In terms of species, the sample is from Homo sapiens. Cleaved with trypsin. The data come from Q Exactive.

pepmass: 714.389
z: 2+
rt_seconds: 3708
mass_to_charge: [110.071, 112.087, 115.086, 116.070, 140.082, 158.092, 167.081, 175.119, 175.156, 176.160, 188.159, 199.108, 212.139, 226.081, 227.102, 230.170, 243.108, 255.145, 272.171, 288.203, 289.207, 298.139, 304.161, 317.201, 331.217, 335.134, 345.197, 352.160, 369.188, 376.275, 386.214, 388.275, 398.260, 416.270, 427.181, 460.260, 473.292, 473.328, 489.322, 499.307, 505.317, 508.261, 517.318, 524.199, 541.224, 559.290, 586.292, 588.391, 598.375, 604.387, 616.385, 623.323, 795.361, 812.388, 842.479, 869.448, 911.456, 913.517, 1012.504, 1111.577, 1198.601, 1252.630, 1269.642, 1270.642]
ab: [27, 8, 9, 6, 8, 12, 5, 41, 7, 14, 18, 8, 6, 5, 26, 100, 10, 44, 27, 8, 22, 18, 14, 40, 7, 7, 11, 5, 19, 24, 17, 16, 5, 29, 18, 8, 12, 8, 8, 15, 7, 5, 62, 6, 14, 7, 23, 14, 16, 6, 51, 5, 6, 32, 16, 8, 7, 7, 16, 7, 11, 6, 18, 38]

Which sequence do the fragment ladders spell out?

The uncharged mass of the precursor at m/z 714.389 (2+) is 1426.763 Da.

For the y series, read from the C-terminus and start from water plus a proton (19.018):
y1 175.119: +156.101 = R
y2 272.171: +97.052 = P
y3 386.214: +114.043 = N
y5 586.292: +200.078 = possibly A + E
y7 812.388: +226.096 = possibly E + P
y8 911.456: +99.068 = V
y9 1012.504: +101.048 = T
y10 1111.577: +99.073 = V
Spacing between the final y ion and MH+: 316.19 = S with the terminal +229.16

b series, read from the N-terminus, starting from a proton (1.007):
b1 317.201: +316.194 = S with the terminal +229.16
b2 416.270: +99.069 = V
b3 517.318: +101.048 = T
b4 616.385: +99.067 = V
b6 842.479: +226.094 = possibly E + P
b7 913.517: +71.038 = A

Between the cleavages of b 913.517 and y 386.214, by the precursor mass: 129.05 = E

Combined: [TMT6plex]-SVTV(226.094 Da)AENPR. These steps give only the mass of each gap.

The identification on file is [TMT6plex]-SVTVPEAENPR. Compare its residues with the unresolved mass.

PE weighs 226.095, for the gap of 226.094.
Peptide mass: 1426.762 Da (calculated).

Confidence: 99%
Peak labels: 175.119 = y1 | 272.171 = y2 | 386.214 = y3 | 586.292 = y5 | 812.388 = y7 | 911.456 = y8 | 1012.504 = y9 | 1111.577 = y10 | 317.201 = b1 | 416.270 = b2 | 517.318 = b3 | 616.385 = b4 | 842.479 = b6 | 913.517 = b7 | 158.092 = y1-NH3 | 255.145 = y2-NH3 | 369.188 = y3-NH3 | 795.361 = y7-NH3 | 398.260 = b2-H2O | 499.307 = b3-H2O | 598.375 = b4-H2O | 289.207 = a1 | 388.275 = a2 | 489.322 = a3 | 588.391 = a4 | 199.108 = int. PE-CO | 227.102 = int. PE | 298.139 = int. PEA | 427.181 = int. PEAE | 541.224 = int. PEAEN | 112.087 = R-NH3 immonium | 230.170 = whole tag